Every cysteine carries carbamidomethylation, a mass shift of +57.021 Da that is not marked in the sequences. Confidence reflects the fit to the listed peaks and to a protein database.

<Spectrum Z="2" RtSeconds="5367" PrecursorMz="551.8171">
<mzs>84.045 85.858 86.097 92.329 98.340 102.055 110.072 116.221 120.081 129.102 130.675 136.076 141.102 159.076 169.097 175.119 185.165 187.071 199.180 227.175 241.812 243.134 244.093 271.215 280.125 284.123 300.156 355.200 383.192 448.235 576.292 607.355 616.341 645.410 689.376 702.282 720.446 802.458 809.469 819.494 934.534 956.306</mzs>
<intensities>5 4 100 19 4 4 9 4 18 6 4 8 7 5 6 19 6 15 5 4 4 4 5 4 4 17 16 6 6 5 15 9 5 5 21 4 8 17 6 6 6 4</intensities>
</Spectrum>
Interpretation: PADVIFATIR, confident, 99%
Modifications: none
Calculated monoisotopic mass: 1101.6182 Da
Error: +1.3 ppm
Share of listed intensity explained: 50%
Bonds covered: 5 of 9
Protein match: DNA replication licensing factor MCM7 (Mcm7, Q61881)
Measured neutral mass: 1101.620 Da
Order taken from the database: P1-A2, F6-I9
Assigned peaks: imm L/I at 86.097, y1 at 175.119, imm F at 120.081, b3 at 284.123, int AD at 187.071, y5 at 607.355, y6 at 720.446, a2 at 141.102, y8 at 934.534, b2 at 169.097, b4 at 383.192, int AD-CO at 159.076

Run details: The analysed material came from Mus musculus. Recorded for this sample: strain: LLCsr; tumor type: lung cancer; extract: membrane-enriched fraction. Protein cleavage by trypsin. Instrument and fragmentation method: Q Exactive, HCD.